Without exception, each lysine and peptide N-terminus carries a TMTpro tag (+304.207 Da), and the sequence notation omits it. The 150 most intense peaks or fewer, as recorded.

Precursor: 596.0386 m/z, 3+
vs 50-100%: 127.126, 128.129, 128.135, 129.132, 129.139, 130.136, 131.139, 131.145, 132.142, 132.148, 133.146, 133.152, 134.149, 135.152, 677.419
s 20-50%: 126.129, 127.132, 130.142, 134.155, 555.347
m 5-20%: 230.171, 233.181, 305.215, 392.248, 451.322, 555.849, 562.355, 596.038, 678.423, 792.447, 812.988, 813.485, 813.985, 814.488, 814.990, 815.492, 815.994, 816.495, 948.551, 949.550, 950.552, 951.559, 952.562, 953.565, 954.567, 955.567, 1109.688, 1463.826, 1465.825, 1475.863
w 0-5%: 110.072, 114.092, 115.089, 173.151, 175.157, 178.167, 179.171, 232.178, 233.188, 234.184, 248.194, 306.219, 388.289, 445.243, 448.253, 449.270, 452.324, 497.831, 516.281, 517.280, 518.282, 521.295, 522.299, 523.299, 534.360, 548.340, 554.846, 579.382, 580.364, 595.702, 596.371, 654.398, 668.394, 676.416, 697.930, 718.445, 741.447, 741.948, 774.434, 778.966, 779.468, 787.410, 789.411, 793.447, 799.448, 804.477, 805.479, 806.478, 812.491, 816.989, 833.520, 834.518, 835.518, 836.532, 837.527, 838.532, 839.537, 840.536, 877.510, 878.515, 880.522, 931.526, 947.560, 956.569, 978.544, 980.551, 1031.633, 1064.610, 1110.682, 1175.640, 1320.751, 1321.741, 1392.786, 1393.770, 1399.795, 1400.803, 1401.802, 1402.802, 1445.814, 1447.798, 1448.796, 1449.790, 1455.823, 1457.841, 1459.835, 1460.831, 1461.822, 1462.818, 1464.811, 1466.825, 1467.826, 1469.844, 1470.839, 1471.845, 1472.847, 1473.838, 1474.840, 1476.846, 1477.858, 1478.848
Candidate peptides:
* SGLKDPEK | very high
Formula: C61[13C]21H139N13[15N]6O23; Matched intensity: 80%; Bonds covered: 7 of 7; From protein: D-beta-hydroxybutyrate dehydrogenase, mitochondrial (Bdh1, Q80XN0); Location: 129-136; Neutral mass: 1785.094 Da
Matched peaks:
* 451.322 = y1
* 580.364 = y2
* 677.419 = y3
* 792.447 = y4
* 697.930 = y7 2+
* 392.248 = b1
* 449.270 = b2
* 562.355 = b3
* 497.831 = b4 2+
* 1109.688 = b5
* 555.347 = b5 2+
* 668.394 = b7 2+
* 774.434 = y4-H2O
* 534.360 = a3
* 596.038 = parent 3+
* 718.445 = internal-GLKD
* 305.215 = tag ion
* 126.129 = reporter
* 127.126 = reporter
* 127.132 = reporter
* 128.129 = reporter
* 128.135 = reporter
* 129.132 = reporter
* 129.139 = reporter
* 130.136 = reporter
* 130.142 = reporter
* 131.139 = reporter
* 131.145 = reporter
* 132.142 = reporter
* 132.148 = reporter
* 133.146 = reporter
* 133.152 = reporter
* 134.149 = reporter
* 134.155 = reporter
* 135.152 = reporter
* 306.219 = tag ion isotope
* 452.324 = y1 isotope
* 555.849 = b5 2+ isotope
* 596.371 = parent 3+ isotope
* 678.423 = y3 isotope
* 793.447 = y4 isotope
* 1110.682 = b5 isotope

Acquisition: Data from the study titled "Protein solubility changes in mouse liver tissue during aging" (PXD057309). The sample was taken from Mus musculus. Sample conditions: run type: fraction series; material: liver; fraction: 48. Proteins were digested with trypsin. Fragment spectra were generated by HCD and measured on Orbitrap Exploris 480.